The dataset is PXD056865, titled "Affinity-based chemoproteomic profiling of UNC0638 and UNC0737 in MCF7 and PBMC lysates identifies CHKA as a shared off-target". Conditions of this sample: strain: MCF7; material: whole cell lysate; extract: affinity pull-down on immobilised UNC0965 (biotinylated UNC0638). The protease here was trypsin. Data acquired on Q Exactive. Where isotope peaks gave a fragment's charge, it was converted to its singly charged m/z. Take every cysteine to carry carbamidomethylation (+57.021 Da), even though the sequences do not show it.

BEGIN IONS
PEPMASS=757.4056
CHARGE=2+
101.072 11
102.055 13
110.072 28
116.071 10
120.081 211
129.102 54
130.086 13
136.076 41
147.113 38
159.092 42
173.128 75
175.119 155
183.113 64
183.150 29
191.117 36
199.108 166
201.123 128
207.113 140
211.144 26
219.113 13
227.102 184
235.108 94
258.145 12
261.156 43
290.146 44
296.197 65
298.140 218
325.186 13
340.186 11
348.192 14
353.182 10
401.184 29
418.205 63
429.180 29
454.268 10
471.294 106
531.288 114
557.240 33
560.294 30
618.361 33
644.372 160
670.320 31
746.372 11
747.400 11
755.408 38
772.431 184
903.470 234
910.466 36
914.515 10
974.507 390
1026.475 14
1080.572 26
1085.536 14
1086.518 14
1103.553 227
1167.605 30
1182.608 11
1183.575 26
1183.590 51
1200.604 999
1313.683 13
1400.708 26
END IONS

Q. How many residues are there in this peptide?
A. Number of residues: 13.

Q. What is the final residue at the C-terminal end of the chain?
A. Arginine (R).

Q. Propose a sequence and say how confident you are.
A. ISLPEAMQLLQDR, 99%

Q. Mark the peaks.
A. y10 = 1200.604 | y8 = 974.507 | y7 = 903.470 | y9 = 1103.553 | internal-PEA = 298.140 | y6 = 772.431 | internal-PE = 227.102 | internal-PE-CO = 199.108 | y5 = 644.372 | y1 = 175.119 | b2 = 201.123 | y4 = 531.288 | a2 = 173.128 | b3-H2O = 296.197 | b2-H2O = 183.113 | y3 = 418.205 | y2 = 290.146 | y6-NH3 = 755.408 | internal-PEAMQ = 557.240 | internal-PEAMQL = 670.320 | internal-PEAM = 429.180 | internal-LP-CO = 183.150 | y12 = 1400.708 | y10-NH3 = 1183.575 | internal-LP = 211.144 | y9-NH3 = 1086.518 | y9-H2O = 1085.536 | y11 = 1313.683 | imm E = 102.055 | imm Q = 101.072 | internal-LPE = 340.186

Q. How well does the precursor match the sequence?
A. A theoretical m/z of 757.4058 puts the error at -0.2 ppm.

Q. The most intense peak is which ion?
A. What appears at m/z 1200.604 is y10, namely the last 10 residues (PEAMQLLQDR), charge 1+.

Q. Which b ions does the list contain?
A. b2.

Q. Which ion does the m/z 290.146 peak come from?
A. Assignment for m/z 290.146: y2, i.e. the last 2 residues (DR), charge 1+.